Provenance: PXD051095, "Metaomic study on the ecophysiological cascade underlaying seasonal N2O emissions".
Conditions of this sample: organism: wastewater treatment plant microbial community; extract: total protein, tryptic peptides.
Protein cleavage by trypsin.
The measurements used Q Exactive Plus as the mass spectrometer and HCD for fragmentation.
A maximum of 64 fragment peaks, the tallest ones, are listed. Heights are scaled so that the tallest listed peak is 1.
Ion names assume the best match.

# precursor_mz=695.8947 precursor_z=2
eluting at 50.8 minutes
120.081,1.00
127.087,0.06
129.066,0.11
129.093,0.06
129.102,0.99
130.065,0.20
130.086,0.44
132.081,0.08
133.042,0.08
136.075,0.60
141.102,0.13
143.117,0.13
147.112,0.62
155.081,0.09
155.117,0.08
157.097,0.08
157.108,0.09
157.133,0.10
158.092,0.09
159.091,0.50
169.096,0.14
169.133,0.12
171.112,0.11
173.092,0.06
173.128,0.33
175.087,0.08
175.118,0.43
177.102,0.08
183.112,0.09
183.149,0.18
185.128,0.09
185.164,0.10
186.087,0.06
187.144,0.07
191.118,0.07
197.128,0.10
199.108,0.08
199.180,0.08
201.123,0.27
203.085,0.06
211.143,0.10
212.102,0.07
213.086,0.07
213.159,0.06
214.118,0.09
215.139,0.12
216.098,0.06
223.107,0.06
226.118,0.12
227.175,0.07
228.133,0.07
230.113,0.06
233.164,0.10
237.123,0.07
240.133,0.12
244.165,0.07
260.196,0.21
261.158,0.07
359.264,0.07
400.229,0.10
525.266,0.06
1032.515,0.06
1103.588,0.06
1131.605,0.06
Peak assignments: [(147.112, "y1"), (260.196, "y2"), (359.264, "y3"), (400.229, "b3"), (1032.515, "b8"), (129.102, "y1-H2O"), (130.086, "y1-NH3"), (120.081, "imm F"), (159.091, "imm W")]
Candidates, best first:
1. RKDGELFWVIK (prob. 0.90)
PTMs: none | Cleavages seen: 4 of 10 | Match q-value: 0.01 | Measured neutral mass: 1389.775 Da | Residues the ladder does not order: R1-D3, G4-W8